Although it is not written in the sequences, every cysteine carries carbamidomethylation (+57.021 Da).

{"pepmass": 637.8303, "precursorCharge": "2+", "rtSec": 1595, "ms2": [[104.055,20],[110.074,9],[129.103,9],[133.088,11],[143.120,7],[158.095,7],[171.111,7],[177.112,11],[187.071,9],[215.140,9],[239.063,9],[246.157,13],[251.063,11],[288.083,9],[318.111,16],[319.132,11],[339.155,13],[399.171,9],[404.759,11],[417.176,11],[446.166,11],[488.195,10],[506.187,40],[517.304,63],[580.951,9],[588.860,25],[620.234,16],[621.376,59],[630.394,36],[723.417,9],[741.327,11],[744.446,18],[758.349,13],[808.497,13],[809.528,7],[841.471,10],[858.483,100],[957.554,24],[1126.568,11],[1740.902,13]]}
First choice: ADMVNNLGTIAR 0.99
Modifications: none | Monoisotopic mass: 1273.6449 Da | Backbone bonds with an ion: 7 of 11
Peak annotations: y2 +AR (246.157) | y5 +GTI (517.304) | y6 +L (630.394) | y7 +N (744.446) | y8 +N (858.483) | y9 +V (957.554) | b2 +AD (187.071) | b3 +M (318.111) | b4 +V (417.176) | b7 +NNL (758.349) | y1-NH3 (158.095) | b4-H2O (399.171) | b7-NH3 (741.327) | internal LG (171.111) | internal TI (215.140) | immonium M (104.055)

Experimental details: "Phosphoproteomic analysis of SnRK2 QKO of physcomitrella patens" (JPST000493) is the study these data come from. Experimental condition: organism: Physcomitrella patens. Digested with trypsin. Spectra were acquired on TripleTOF 5600.